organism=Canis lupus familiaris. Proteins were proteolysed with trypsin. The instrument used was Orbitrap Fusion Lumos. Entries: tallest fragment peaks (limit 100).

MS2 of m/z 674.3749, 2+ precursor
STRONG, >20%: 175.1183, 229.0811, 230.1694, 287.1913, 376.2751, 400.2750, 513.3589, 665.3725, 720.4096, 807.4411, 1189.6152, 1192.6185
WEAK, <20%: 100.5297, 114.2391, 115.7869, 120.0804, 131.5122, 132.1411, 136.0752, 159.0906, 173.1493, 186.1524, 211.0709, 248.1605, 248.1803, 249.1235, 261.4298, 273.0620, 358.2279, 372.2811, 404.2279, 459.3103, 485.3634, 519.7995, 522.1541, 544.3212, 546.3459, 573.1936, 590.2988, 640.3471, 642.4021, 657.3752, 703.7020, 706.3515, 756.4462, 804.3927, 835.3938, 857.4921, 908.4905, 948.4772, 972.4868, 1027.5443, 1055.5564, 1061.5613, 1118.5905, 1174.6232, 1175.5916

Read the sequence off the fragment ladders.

With m/z 674.3749 and charge 2+, the precursor has a neutral mass of 1346.735 Da.

The y ions, taken from the C-terminus, build up from water plus a proton (19.018):
y1 175.1183: +156.1005 = R
y3 404.2279: +229.1096 = maybe Q + T; order not shown
y ion 706.3515: +302.1236 = a stretch of undetermined residues
y ion 835.3938: +129.0423 = E
y ion 948.4772: +113.0834 = L/I
y ion 1061.5613: +113.0841 = L/I
Subtracting the last y ion from MH+: 286.18 = G with the terminal +229.16

Beginning at a proton (1.007), read the b ions from the N-terminus:
b1 287.1913: +286.1840 = G with the terminal +229.16
b2 400.2750: +113.0837 = L/I
b3 513.3589: +113.0839 = L/I
b4 642.4021: +129.0432 = E
b5 756.4462: +114.0441 = N
b6 857.4921: +101.0459 = T

The complement of y 404.2279 lies 87.03 from b 857.4921: S

Combined: (+229.16)-GLLENTS<gap 229.1096>R. These steps give only the mass of each gap. L is written for L/I.

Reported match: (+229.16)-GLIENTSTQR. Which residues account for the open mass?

TQ weighs 229.106, for the gap of 229.1096.
The peptide's calculated mass is 1346.736 Da.

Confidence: firm
Peaks accounted for:
  175.12 y1+
  230.17 intact tag
  287.19 b1+
  372.28 a2+
  400.28 b2+
  404.23 y3+
  485.36 a3+
  513.36 b3+
  642.40 b4+
  665.37 p-H2O++
  706.35 y6+
  756.45 b5+
  835.39 y7+
  857.49 b6+
  948.48 y8+
  1061.56 y9+